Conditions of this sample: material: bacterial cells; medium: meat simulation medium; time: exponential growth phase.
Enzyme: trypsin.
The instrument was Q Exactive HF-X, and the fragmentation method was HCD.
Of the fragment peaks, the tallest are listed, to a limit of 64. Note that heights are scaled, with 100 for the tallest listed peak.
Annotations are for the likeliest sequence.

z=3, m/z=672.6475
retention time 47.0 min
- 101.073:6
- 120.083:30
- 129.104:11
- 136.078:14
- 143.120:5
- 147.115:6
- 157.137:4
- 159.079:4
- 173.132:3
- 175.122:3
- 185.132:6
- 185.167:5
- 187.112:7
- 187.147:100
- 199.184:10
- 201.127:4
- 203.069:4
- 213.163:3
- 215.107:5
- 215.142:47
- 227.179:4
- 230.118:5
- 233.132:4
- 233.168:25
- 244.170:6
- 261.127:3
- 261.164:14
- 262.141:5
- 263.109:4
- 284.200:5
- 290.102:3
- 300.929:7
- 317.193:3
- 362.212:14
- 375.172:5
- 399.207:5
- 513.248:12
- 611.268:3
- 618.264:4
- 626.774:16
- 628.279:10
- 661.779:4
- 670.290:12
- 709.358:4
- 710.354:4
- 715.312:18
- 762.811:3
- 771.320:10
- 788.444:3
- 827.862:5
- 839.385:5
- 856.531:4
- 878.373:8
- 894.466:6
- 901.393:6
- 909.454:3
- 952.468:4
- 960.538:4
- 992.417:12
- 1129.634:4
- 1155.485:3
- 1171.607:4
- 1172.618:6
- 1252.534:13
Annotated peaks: 120.083 -> F immonium | 129.104 -> y1-H2O | 136.078 -> Y immonium | 147.115 -> y1 | 173.132 -> int LS-CO | 187.147 -> a2 | 201.127 -> int LS | 203.069 -> int SD | 215.142 -> b2 | 233.132 -> int PY-CO | 233.168 -> int LF-CO | 261.127 -> int PY | 261.164 -> int LF | 262.141 -> y2 | 290.102 -> int SDS | 362.212 -> b3 | 375.172 -> int PYN | 399.207 -> y3 | 513.248 -> y4 | 618.264 -> y10-NH3^2 | 626.774 -> y10^2 | 628.279 -> y5 | 661.779 -> y11-NH3^2 | 670.290 -> y11^2 | 715.312 -> y6 | 762.811 -> y13-NH3^2 | 771.320 -> y13^2 | 827.862 -> y14^2 | 878.373 -> y7 | 901.393 -> y15^2 | 992.417 -> y8 | 1155.485 -> y9 | 1252.534 -> y10
First choice: TLFLSDSPYNYSN[Deamidated]NHDK
P(correct): 0.90
Not ruled out: TLFLSDSPYNYSNN[Deamidated]HDK [0.05]
Mods: deamidation on N13
Error: +14.8 ppm
Share of listed intensity explained: 75%
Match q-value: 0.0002
Precursor neutral mass: 2014.921 Da